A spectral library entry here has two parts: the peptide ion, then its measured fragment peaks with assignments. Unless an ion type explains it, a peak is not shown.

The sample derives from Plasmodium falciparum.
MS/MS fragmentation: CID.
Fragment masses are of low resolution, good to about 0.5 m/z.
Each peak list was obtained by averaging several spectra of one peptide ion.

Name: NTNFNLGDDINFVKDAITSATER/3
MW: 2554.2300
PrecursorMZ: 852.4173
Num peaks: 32
286.3 11 y2-18
330.2 10 b3
405.3 14 y3
459.3 11 b4-18 or y4-17
460.3 14 b4-17
477.4 19 b4
546.4 17 y5-17 or y10^2
563.3 26 y5
564.3 9 y5 13C
573.4 12 b5-18
574.3 18 b5-17
591.3 10 b5
664.4 100 y6
665.4 29 y6 13C
669.3 11 y12^2
686.5 16 b6-18
687.4 43 b6-17
688.4 11 b6-17 13C
704.5 29 b6
705.5 14 b6 13C
726.6 13 y13^2
777.6 31 y7
778.6 16 y7 13C
898.1 12 y16^2
926.8 95 y17^2
963.5 35 y9
964.7 14 y9 13C
983.3 48 y18^2
1040.4 58 y19^2
1091.6 9 y10
1113.9 42 y20^2
1170.8 47 y21^2
Certainty: high, 99%

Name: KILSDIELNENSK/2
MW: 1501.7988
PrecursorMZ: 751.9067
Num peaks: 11
557.4 26 b5
591.3 23 y5
704.5 49 y6
799.6 21 b7
946.6 37 y8
947.6 27 y8 13C
1148.6 49 y10
1149.6 29 y10 13C
1261.6 100 y11
1262.7 33 y11 13C
1374.8 20 y12
Certainty: high, 99%

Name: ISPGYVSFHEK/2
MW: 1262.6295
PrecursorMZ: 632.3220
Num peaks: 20
258.1 7 y2-18
483.7 11 y8^2
518.4 11 b5
523.3 70 y9-18^2
560.5 24 y4
575.9 37 y10^2
617.5 10 b6
623.6 100 parent-18^2
629.4 5 y5-18
647.4 71 y5
648.4 11 y5 13C
704.3 5 b7
746.3 37 y6
909.6 18 y7
910.5 9 y7 13C
966.5 13 y8
988.4 7 b9
1063.7 27 y9
1064.6 16 y9 13C
1117.7 5 b10
Certainty: high, 99%

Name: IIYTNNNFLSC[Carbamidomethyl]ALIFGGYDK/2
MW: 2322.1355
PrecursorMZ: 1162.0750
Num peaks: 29
482.3 8 y4
539.4 31 y5
686.3 100 y6
687.3 35 y6 13C
702.3 6 b6-17
799.3 38 y7
800.3 16 y7 13C
816.4 9 b7-17
912.6 13 y8
967.6 15 y17^2
983.5 12 y9
984.4 6 y9 13C
1049.1 40 y18^2
1075.6 7 b9-18
1230.5 30 y11
1343.6 26 y12
1344.6 16 y12 13C
1490.8 8 y13
1491.8 9 y13 13C
1507.8 10 b13-17
1508.6 10 b13-17 13C
1524.7 12 b13
1604.7 10 y14
1637.7 27 b14
1638.7 17 b14 13C
1766.8 7 b15-18
1767.7 6 b15-18 13C
1784.8 13 b15
1785.8 9 b15 13C
Certainty: high, 99%